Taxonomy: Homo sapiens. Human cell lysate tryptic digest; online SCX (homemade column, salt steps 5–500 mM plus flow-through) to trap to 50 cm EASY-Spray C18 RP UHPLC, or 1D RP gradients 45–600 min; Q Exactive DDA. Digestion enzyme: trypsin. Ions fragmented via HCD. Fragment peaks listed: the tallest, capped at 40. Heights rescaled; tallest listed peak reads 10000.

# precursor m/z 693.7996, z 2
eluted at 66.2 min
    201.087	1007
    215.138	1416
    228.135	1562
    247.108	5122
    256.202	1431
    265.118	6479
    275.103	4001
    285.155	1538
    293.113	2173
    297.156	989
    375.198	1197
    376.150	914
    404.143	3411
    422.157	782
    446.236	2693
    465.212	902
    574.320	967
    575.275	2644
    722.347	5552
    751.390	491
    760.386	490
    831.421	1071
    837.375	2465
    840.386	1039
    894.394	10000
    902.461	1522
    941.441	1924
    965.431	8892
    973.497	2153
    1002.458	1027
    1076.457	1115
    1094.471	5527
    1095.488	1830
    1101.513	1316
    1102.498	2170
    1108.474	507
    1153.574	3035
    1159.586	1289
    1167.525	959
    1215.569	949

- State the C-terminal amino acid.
  Arginine, R.

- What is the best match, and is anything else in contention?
  EYQ(deam)AGDFEAAER (prob. 99%)

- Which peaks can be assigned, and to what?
  Q(deam)A internal: 201.087
a2: 265.118
b2-H2O: 275.103
b2: 293.113
y3: 375.198
b3-H2O: 404.143
b3: 422.157
y4: 446.236
y5: 575.275
y6: 722.347
y7: 837.375
y8: 894.394
y9: 965.431
y10-H2O: 1076.457
y10: 1094.471